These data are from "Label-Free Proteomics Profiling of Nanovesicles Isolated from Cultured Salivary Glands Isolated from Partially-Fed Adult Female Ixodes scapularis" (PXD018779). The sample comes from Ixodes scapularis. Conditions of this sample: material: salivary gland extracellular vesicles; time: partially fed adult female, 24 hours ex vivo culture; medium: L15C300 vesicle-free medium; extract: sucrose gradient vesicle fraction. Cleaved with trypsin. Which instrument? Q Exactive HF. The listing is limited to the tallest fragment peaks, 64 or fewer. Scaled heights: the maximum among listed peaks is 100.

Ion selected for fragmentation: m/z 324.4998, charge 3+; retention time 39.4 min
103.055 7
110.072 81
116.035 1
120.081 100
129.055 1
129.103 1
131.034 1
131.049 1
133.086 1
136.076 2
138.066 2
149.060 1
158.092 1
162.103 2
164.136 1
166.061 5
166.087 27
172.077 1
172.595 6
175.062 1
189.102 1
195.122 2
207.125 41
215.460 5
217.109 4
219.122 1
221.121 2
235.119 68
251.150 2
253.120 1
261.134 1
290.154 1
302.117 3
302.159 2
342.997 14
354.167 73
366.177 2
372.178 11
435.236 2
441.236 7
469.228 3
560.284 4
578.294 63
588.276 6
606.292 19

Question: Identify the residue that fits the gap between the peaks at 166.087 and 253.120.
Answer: The step is 87.033; serine (S) has residue mass 87.032 and matches it.

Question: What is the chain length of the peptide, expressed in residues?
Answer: The peptide has 8 residues.

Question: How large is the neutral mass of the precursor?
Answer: Computed: 970.478 Da. Method: (m/z − 1.00728) × 3.

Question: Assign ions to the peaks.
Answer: 166.087 = y1 | 253.120 = y2 | 235.119 = b2 | 372.178 = b3 | 469.228 = b4 | 606.292 = b5 | 217.109 = b2-H2O | 354.167 = b3-H2O | 588.276 = b5-H2O | 207.125 = a2 | 441.236 = a4 | 578.294 = a5 | 251.150 = internal HL | 435.236 = internal PHLS | 110.072 = immonium H | 120.081 = immonium F

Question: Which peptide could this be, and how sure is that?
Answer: {"HPHPHLSF": "99%"}

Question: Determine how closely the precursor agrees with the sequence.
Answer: Since the calculated m/z is 324.4997, the error works out to +0.2 ppm.